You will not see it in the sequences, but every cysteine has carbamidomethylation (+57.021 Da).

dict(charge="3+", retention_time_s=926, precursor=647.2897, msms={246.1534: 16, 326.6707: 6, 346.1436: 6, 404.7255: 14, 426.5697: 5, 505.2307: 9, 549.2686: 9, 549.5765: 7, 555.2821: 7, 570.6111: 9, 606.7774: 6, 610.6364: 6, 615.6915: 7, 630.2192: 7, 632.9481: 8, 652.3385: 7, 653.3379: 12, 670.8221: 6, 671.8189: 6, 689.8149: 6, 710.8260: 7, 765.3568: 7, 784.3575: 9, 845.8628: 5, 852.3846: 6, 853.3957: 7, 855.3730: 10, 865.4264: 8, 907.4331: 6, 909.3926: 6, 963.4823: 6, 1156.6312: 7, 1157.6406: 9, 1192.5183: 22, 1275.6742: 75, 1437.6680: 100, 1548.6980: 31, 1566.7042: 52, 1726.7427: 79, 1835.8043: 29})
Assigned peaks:
- y2, 246.1534
- y5, 555.2821
- y6, 652.3385
- y6^2, 326.6707
- y7^2, 404.7255
- y10^2, 549.2686
- y11^2, 606.7774
- y12^2, 670.8221
- y13, 1437.6680
- y14, 1566.7042
- y15, 1726.7427
- y13-17^2, 710.8260
- y14-18, 1548.6980
- y15-17^2, 855.3730
Proposed sequence: NVCEPQDSSDRPPPDAR
Estimated confidence: near certain
Modifications: only the fixed ones
Elemental formula: C77H122N26O31S
Precursor mass error: -0.9 ppm
Intensity explained: 55%
Bonds covered: 10 of 16
Observed mass: 1938.847 Da
Order not fixed by the main ion series: N1-V2, S8-D10, P13-D15, A16-R17

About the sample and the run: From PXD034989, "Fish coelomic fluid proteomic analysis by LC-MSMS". Digestion of the proteins employed trypsin. The spectra were recorded on timsTOF Pro.